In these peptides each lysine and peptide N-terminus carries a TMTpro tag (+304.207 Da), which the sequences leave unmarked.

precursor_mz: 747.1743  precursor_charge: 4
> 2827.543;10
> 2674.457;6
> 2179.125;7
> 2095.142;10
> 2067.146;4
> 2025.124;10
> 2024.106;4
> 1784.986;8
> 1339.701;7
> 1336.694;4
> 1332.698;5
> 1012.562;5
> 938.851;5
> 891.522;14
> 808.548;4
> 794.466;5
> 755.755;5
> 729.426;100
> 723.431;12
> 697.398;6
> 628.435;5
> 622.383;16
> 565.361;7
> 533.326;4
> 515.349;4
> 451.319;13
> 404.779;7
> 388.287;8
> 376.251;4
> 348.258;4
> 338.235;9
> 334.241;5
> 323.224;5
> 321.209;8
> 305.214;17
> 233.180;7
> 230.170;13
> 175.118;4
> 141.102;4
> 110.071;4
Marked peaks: 451.319 y1 +K | 565.361 y2 +N | 622.383 y3 +G | 723.431 y4 +T | 794.466 y5 +A | 891.522 y6 +P | 376.251 b1 +A | 808.548 b2 +K | 404.779 b2++ | 1784.986 b10 | 2024.106 b13 +PAA | 1012.562 b13++ | 2095.142 b14 +A | 348.258 a1 | 2067.146 a14 | 305.214 whole tag | 2025.124 b13 isotope
Candidates, best first:
1) AKPVW(diox)YAGRDPAAAPATGNK - likely
Measured neutral mass: 2984.668 Da

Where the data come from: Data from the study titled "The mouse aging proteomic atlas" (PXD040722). The sample was taken from Mus musculus. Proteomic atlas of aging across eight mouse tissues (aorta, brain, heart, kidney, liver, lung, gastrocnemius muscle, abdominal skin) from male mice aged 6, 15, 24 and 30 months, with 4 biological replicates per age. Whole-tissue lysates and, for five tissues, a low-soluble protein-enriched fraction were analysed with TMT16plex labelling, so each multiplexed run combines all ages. Sample details: strain: C57BL/6J; genotype: wild type; mixed in run: ages 6, 15, 24 and 30 months. Proteolytic enzyme: trypsin. These spectra were measured on Orbitrap Fusion Lumos.